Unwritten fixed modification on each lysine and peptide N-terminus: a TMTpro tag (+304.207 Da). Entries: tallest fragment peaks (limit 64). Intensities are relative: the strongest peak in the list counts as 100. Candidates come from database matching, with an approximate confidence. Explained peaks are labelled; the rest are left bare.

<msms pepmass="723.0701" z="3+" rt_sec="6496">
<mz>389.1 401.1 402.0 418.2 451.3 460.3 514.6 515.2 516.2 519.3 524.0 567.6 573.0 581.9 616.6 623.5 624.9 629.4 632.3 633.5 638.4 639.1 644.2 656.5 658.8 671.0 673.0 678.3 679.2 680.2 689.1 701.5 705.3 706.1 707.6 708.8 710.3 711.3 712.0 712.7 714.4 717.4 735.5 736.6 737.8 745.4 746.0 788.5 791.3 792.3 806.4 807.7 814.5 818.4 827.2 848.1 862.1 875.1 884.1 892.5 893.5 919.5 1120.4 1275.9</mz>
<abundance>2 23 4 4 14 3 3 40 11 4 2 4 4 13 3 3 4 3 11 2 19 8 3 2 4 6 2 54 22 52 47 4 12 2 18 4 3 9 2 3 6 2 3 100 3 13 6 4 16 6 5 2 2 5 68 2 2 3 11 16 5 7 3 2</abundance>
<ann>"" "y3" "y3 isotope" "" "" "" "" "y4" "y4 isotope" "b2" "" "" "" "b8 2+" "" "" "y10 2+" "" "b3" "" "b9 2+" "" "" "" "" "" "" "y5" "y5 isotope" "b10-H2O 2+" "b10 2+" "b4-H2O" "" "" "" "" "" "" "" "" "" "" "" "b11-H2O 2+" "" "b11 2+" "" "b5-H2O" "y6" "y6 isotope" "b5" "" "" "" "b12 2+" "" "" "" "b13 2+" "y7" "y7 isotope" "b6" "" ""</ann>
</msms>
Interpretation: ITISSLQDLTLYNPER (prob. 99%)
Calculated mass: 2166.1857 Da; Intensity explained: 77%; Bond coverage: 10 of 15; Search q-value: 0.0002; Species: Mus musculus; Precursor neutral mass: 2166.188 Da

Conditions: Taxonomy: Mus musculus. The sample: strain: E14 embryonic stem cells, DPY30-mAID; material: cells; extract: immunoprecipitate; mixed conditions: vehicle (DMSO) 0 h and auxin 8 h; anti-RNA polymerase II and IgG control pull-downs. The digest was prepared with trypsin. Acquisition: CID on Orbitrap Fusion Lumos. Fragment masses are of low resolution, good to about 0.5 m/z.